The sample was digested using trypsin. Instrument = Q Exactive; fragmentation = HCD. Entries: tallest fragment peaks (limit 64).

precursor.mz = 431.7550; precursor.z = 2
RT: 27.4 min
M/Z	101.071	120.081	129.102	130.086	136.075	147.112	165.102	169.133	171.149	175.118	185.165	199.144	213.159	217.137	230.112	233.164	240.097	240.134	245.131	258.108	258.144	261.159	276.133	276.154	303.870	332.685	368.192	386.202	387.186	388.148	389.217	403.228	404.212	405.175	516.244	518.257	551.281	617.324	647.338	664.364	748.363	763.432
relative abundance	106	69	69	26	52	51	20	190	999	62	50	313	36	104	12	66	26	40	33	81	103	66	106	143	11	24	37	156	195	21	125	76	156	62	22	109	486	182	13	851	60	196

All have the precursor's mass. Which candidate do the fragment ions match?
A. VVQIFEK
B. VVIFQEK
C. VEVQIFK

B
b and y ion matches: 6 for A, 8 for B and 2 for C.

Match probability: 99%
Peak identities:
mz,ion
171.149,a2
664.364,y5
551.281,y4
199.144,b2
763.432,y6
387.186,y3-17
404.212,y3
386.202,y3-18
276.154,y2
389.217,internal IFQ
518.257,internal IFQE
101.071,imm Q
276.133,internal FQ
258.144,y2-18
258.108,internal QE
120.081,imm F
129.102,y1-18
233.164,internal IF-28
261.159,internal IF
405.175,internal FQE
147.112,y1
185.165,internal VI-28
213.159,internal VI
130.086,y1-17
240.097,internal QE-18
332.685,y5^2
647.338,y5-17
230.112,internal QE-28